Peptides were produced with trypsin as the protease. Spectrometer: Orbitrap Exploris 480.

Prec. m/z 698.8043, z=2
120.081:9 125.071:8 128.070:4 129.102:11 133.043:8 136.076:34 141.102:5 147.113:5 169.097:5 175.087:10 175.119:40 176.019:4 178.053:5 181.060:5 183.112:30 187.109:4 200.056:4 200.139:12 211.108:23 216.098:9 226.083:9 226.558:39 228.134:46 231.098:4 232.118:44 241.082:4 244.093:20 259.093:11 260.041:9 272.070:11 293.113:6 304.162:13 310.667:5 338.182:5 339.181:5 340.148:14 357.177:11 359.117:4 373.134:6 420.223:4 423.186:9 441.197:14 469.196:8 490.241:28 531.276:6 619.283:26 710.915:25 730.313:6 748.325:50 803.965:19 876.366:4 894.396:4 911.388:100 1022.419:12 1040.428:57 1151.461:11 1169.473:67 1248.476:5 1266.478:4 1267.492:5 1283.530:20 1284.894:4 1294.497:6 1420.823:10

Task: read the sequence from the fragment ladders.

In neutral form, the 2+ precursor at m/z 698.8043 has a mass of 1395.594 Da.

In the y series, reading runs from the C-terminus and begins at water plus a proton (19.018):
y1 175.119: +156.101 = R
y2 304.162: +129.043 = E
y3 490.241: +186.079 = W
y4 619.283: +129.042 = E
y5 748.325: +129.042 = E
y6 911.388: +163.063 = Y
y7 1040.428: +129.040 = E
y8 1169.473: +129.045 = E
Subtract the last y ion from the whole peptide (MH+): 227.13 = a gap consistent with A + R, or L/I + N, or Q + V

With a proton (1.007) as the starting point, the b ladder from the N-terminus reads:
b2 228.134: +227.127 = a gap consistent with A + R, or L/I + N, or Q + V
b3 357.177: +129.043 = E

These steps get as far as {227.127}EEYEEWER, leaving the gaps open.

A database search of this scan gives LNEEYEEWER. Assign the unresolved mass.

The gap of 227.127 is LN, calculated 227.127.
The whole peptide comes to 1395.594 Da, against 1395.594 measured.

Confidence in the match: near certain
Peak annotations:
| m/z | ion |
|---|---|
| 136.076 | Imm-Y |
| 175.119 | y(1) |
| 200.139 | a(2) |
| 211.108 | b(2)-NH3 |
| 216.098 | int. NE-CO |
| 226.083 | int. NE-H2O |
| 228.134 | b(2) |
| 231.098 | int. EE-CO |
| 241.082 | int. EE-H2O |
| 244.093 | int. NE |
| 259.093 | int. EE |
| 293.113 | int. EY |
| 304.162 | y(2) |
| 340.148 | b(3)-NH3 |
| 357.177 | b(3) |
| 373.134 | int. NEE |
| 469.196 | b(4)-NH3 |
| 490.241 | y(3) |
| 619.283 | y(4) |
| 730.313 | y(5)-H2O |
| 748.325 | y(5) |
| 911.388 | y(6) |
| 1022.419 | y(7)-H2O |
| 1040.428 | y(7) |
| 1151.461 | y(8)-H2O |
| 1169.473 | y(8) |
| 1266.478 | y(9)-NH3 |
| 1267.492 | y(9)-NH3 M+1 |